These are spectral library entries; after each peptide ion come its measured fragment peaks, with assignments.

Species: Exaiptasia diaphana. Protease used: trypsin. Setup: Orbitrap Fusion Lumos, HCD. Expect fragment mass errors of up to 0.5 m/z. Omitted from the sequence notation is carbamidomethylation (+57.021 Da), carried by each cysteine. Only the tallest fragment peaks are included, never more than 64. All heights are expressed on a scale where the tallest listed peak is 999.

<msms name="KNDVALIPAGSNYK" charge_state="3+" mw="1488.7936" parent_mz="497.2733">
<mz_values>368.8 736.3 641.2 272.1 129.1 624.2 737.3 639.2 568.2 642.3 800.2 147.1 136.0 120.1 201.1 143.1 175.1 482.2 578.2 130.1 488.2 611.9 632.3 528.3 613.1 199.1 141.1 819.3 480.1 185.1 643.3 622.3 569.1 577.3 801.2 145.1 489.2 491.5 469.1 452.2 424.2 810.3 625.3 197.1 479.1 650.3 273.1 475.0 623.2 370.0 227.1 157.1 215.0 244.1 171.1 470.3 710.3 242.2 490.2 458.2 583.2 557.3 423.3 640.2</mz_values>
<intensity_values>999 883 773 754 701 446 431 408 345 338 338 333 332 318 310 303 276 269 264 258 256 237 235 233 228 224 222 212 210 204 203 201 198 198 197 197 195 190 188 187 186 183 181 180 179 178 177 177 176 174 172 171 170 166 165 165 164 164 164 161 159 156 154 153</intensity_values>
<ion>"y7++" "y7" "b6" "" "y1-H2O" "y12++" "y7 isotope" "y6" "y5" "b6 isotope" "" "y1" "imm Y" "" "" "" "" "" "" "" "" "" "" "b5" "" "" "" "" "" "" "" "" "" "" "" "" "" "p-H2O+++" "" "" "y3" "" "" "" "" "" "" "" "" "" "" "" "a2" "" "" "" "" "" "" "" "" "" "" "y6 isotope"</ion>
</msms>
P(correct): 99%

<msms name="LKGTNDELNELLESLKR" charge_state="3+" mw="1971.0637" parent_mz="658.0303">
<mz_values>866.1 129.1 745.4 632.3 858.4 746.3 503.3 1026.4 620.5 867.0 1114.4 614.5 987.4 633.3 187.1 159.1 652.3 1101.5 130.0 175.0 786.5 1115.4 857.5 859.3 758.2 120.0 1102.5 242.1 557.5 215.0 680.2 1155.4 640.3 244.1 837.5 985.4 873.4 695.2 143.1 548.3 263.0 199.1 1034.2 930.5 872.4 747.2 816.4 871.4 373.2 760.5 1033.3 429.6 565.2 810.3 134.1 649.8 504.3 185.1 1227.4 315.2 925.4 646.3 988.5 1055.4</mz_values>
<intensity_values>999 882 737 692 352 301 296 285 281 262 261 245 240 237 219 214 207 206 200 200 199 192 190 188 169 168 167 161 161 160 159 151 150 141 140 139 131 130 129 128 127 125 123 123 119 118 117 116 115 114 114 113 112 112 111 109 108 108 106 105 105 104 103 101</intensity_values>
<ion>"y15++" "" "y6" "y5" "y7" "y6 isotope" "y4" "" "y16+++" "" "b10" "" "y8" "y5 isotope" "" "" "" "y9" "" "y1" "" "b10 isotope" "" "y7 isotope" "b7" "" "y9 isotope" "b2" "" "" "" "" "" "" "y14++" "b9" "" "" "" "" "" "" "" "" "" "" "" "b8" "y6++" "" "" "" "" "" "" "" "y4 isotope" "" "b11" "b6++" "" "" "y8 isotope" ""</ion>
</msms>
P(correct): 99%

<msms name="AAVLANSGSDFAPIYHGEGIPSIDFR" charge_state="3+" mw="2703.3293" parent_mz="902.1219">
<mz_values>322.2 242.2 801.1 734.3 1090.4 1140.2 1039.7 1091.4 1083.2 1175.6 735.3 1227.5 327.2 836.6 197.2 355.2 910.1 802.0 904.4 1228.5 185.2 143.1 1141.0 1084.1 323.2 1176.5 1011.1 1040.6 614.5 967.6 867.3 1132.1 313.2 426.2 1092.5 243.2 284.1 1390.5 398.3 905.3 1167.6 1131.2 1601.6 662.2 1600.6 1391.5 1033.4 213.2 1232.1 299.2 696.5 911.0 837.5 256.2 1166.7 1229.5 175.1 285.2 437.2 661.2 381.2 214.2 356.1 906.4</mz_values>
<intensity_values>999 952 866 806 644 443 434 397 383 354 331 328 315 307 295 293 289 277 267 221 208 204 204 198 193 192 191 184 177 170 167 165 164 153 150 147 145 145 142 139 138 138 130 128 124 122 122 121 117 115 115 110 108 104 103 103 102 96 92 91 90 89 89 87</intensity_values>
<ion>"y2" "b3" "y14++" "y6" "y10" "y21++" "y19++" "y10 isotope" "y20++" "y22++" "y6 isotope" "y11" "a4" "y15++ or b17++" "" "b4" "y16++" "" "y8" "y11 isotope" "" "b2" "" "" "" "" "y18++" "" "y11++" "y17++" "" "" "" "b5" "" "" "" "y12" "a5" "y8 isotope" "" "" "y14 isotope" "" "y14" "y12 isotope" "b11 or y9" "" "y23++" "" "" "" "" "" "y22-H2O++" "" "y1" "" "y3" "" "" "" "b4 isotope" ""</ion>
</msms>
P(correct): 99%